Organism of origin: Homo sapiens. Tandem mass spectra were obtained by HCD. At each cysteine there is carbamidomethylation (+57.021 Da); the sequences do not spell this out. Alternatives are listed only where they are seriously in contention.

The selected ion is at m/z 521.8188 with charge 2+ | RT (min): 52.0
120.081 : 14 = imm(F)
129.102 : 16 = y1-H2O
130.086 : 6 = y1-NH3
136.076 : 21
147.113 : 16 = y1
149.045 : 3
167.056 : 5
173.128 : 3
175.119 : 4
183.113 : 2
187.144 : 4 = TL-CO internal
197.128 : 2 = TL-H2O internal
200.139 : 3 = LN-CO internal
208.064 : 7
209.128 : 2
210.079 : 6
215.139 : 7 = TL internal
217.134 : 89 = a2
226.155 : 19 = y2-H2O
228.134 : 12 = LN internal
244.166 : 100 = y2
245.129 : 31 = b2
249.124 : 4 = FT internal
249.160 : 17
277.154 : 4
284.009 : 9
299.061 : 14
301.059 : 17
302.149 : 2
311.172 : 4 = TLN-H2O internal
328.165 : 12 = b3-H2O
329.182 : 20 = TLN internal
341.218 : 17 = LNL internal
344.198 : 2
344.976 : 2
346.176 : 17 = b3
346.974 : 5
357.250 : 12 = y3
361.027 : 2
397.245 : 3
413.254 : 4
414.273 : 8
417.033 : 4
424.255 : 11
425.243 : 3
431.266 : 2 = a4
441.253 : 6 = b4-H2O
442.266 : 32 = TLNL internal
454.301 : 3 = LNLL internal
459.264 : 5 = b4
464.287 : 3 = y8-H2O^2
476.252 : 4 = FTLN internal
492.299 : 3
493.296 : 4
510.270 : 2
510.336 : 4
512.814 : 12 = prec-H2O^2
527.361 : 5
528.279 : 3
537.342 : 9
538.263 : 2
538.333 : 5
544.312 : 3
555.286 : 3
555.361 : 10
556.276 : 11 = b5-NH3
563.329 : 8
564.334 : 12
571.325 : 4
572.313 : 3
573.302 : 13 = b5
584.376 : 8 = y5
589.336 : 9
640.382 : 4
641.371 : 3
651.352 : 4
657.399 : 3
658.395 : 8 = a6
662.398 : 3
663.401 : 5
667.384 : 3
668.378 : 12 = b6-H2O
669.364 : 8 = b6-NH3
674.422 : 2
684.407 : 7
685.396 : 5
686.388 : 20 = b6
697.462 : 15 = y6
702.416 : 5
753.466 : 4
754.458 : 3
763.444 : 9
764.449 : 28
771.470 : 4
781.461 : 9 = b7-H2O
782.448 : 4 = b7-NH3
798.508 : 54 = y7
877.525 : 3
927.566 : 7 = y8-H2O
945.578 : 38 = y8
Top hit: PFTLNLLPK
Estimated confidence: near certain
Modified residues: none; Precursor error: +0.7 ppm; Matched intensity: 66%; Backbone bonds with an ion: 8 of 8; Organism: Homo sapiens; Measured neutral mass: 1041.623 Da; Order not fixed by the main ion series: none